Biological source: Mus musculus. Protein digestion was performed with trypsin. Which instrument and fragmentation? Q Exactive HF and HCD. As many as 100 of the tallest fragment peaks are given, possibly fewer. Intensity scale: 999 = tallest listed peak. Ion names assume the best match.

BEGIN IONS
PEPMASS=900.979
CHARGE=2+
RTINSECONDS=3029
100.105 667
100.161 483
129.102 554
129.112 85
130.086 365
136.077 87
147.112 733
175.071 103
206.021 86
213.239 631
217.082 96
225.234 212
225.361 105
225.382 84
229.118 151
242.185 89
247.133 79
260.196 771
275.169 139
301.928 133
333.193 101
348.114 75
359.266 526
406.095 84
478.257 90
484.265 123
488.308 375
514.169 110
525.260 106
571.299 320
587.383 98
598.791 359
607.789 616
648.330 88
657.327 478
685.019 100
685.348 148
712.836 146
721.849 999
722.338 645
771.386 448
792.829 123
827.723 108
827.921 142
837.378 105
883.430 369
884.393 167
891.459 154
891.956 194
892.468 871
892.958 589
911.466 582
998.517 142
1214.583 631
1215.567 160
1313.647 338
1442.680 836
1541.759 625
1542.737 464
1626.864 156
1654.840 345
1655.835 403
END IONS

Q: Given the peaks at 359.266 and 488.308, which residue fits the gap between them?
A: Gap 129.042: glutamate (E), residue mass 129.043.

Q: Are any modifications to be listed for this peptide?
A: No, there is none to report.

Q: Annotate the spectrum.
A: 147.112 (y1), 260.196 (y2), 359.266 (y3), 488.308 (y4), 587.383 (y5), 484.265 (b4), 571.299 (b5), 911.466 (b9), 998.517 (b10), 1214.583 (b12), 607.789 (b12²⁺), 1313.647 (b13), 657.327 (b13²⁺), 1442.680 (b14), 721.849 (b14²⁺), 1541.759 (b15), 771.386 (b15²⁺), 1654.840 (b16), 827.921 (b16²⁺), 129.102 (y1-H2O), 130.086 (y1-NH3), 242.185 (y2-H2O), 1626.864 (y16-H2O), 598.791 (b12-H2O²⁺), 648.330 (b13-H2O²⁺), 712.836 (b14-H2O²⁺), 129.112 (a1), 891.956 (parent-H2O²⁺), 892.468 (parent-NH3²⁺), 175.071 (int. SS), 217.082 (int. SE), 229.118 (int. EV), 1655.835 (b16 13C)

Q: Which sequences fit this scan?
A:
  RQAQSPSGVSSEVEVLK | 0.99

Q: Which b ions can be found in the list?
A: b4, b5, b9, b10, b12, b13, b14, b15 and b16.

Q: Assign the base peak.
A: m/z 721.849, ion b14²⁺, the first 14 residues (RQAQSPSGVSSEVE), charge 2+.

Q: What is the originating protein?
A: Liprin-alpha-2 (Ppfia2, Q8BSS9), residues 159 to 175; the same sequence is also encoded elsewhere (other genes: 1).

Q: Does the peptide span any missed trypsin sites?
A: It contains 1, located after R1.